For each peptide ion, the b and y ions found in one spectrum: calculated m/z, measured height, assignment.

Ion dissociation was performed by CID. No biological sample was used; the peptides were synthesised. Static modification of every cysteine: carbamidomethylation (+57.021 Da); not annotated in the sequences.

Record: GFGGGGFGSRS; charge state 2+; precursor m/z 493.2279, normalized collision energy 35
205.097;25(b_2)  262.119;18(b_3)  262.151;18(y_2)  277.140;1(y_5^2)  305.651;1(y_6^2)  319.140;10(b_4)  334.162;3(y_7^2)  349.183;14(y_3)  376.162;19(b_5)  406.204;89(y_4)
433.183;10(b_6)  440.707;52(b_10^2)  464.717;8(y_10^2)  553.273;29(y_5)  580.251;14(b_7)  610.294;31(y_6)  637.273;2(b_8)  667.316;31(y_7)  724.305;28(b_9)  724.337;28(y_8)
781.359;100(y_9)  880.406;1(b_10)  928.427;1(y_10)

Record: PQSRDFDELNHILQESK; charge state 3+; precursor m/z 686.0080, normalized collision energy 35
226.119;2(b_2)  234.145;17(y_2)  235.130;2(b_4^2)  246.127;1(y_4^2)  292.643;1(b_5^2)  313.151;1(b_3)  359.211;1(y_6^2)  363.187;3(y_3)  366.177;1(b_6^2)  423.691;7(b_7^2)
427.740;11(y_7^2)  469.252;3(b_4)  484.762;7(y_8^2)  488.212;7(b_8^2)  491.246;7(y_4)  541.304;8(y_9^2)  544.754;5(b_9^2)  584.279;10(b_5)  601.775;11(b_10^2)  604.330;41(y_5)
605.825;32(y_10^2)  663.338;3(y_11^2)  670.305;51(b_11^2)  717.414;28(y_6)  726.847;34(b_12^2)  731.347;3(b_6)  736.873;11(y_12^2)  783.389;26(b_13^2)  794.386;3(y_13^2)  846.374;41(b_7)
847.418;42(b_14^2)  854.473;16(y_7)  872.437;2(y_14^2)  911.940;100(b_15^2)  915.953;7(y_15^2)  955.456;28(b_16^2)  968.516;10(y_8)  975.417;14(b_8)  979.982;2(y_16^2)  1081.600;2(y_9)
1088.501;8(b_9)  1202.544;16(b_10)  1210.643;1(y_10)  1325.670;1(y_11)  1339.603;1(b_11)  1452.687;1(b_12)  1472.738;1(y_12)  1565.771;1(b_13)

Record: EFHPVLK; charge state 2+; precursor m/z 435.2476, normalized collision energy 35
147.113;5(y_1)  260.197;6(y_2)  277.118;8(b_2)  297.192;29(y_5^2)  305.653;1(b_5^2)  359.265;2(y_3)  362.195;1(b_6^2)  370.726;14(y_6^2)  414.177;16(b_3)  456.318;100(y_4)
511.230;1(b_4)  593.377;36(y_5)  610.298;2(b_5)  723.382;10(b_6)  740.445;1(y_6)